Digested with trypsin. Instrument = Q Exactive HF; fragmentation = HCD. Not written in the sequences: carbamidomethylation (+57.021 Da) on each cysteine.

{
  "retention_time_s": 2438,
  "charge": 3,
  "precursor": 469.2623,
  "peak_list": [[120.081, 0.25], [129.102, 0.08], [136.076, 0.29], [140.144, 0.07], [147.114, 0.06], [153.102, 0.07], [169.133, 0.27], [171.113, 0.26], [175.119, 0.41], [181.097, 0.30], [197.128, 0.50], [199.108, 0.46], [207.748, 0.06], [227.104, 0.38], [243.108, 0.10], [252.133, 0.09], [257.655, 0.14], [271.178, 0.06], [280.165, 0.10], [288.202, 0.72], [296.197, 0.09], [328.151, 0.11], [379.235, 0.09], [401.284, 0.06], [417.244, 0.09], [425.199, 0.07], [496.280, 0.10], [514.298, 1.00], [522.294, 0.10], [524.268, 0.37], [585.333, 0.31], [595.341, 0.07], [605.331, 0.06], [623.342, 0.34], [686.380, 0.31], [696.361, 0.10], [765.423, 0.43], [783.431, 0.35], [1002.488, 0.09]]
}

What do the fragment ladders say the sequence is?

The precursor ion at m/z 469.2623 carries charge 3+, so its neutral mass is 1404.765 Da.

y ions read from the C-terminal end; the starting point is water plus a proton (19.018):
y1 175.119: +156.101 = R
y2 288.202: +113.083 = L/I
y3 417.244: +129.042 = E
y4 514.298: +97.054 = P
y5 585.333: +71.035 = A
y6 686.380: +101.047 = T
y7 783.431: +97.051 = P
Last y -> MH+ (whole peptide): 622.34 = an unresolved gap

b ladder from the N-terminus, baseline proton = 1.007:
b2 199.108: +198.101 = possibly P + T (order not shown)
b3 328.151: +129.043 = E
b4 425.199: +97.048 = P
b5 524.268: +99.069 = V
b6 623.342: +99.074 = V

Sequence with mass gaps: (198.101 Da)EPVVPTAPELR. Leu and Ile weigh the same, so both are written L.

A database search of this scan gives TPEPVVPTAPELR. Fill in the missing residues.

TP accounts for the 198.101 gap (calc. 198.100).
Total: 1404.761 Da calculated, 1404.765 Da from the precursor.

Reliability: firm, 99%
Labelled peaks: {"169.133": "internal PV-28", "171.113": "a2", "175.119": "y1", "181.097": "b2-18", "197.128": "internal PV", "199.108": "b2", "227.104": "internal PE", "257.655": "y4(2+)", "271.178": "y2-17", "288.202": "y2", "296.197": "internal PVV", "328.151": "b3", "417.244": "y3", "425.199": "b4", "496.280": "y4-18", "514.298": "y4", "522.294": "internal PEPVV", "524.268": "b5", "585.333": "y5", "595.341": "y11-18(2+)", "605.331": "b6-18", "623.342": "b6", "686.380": "y6", "765.423": "y7-18", "783.431": "y7"}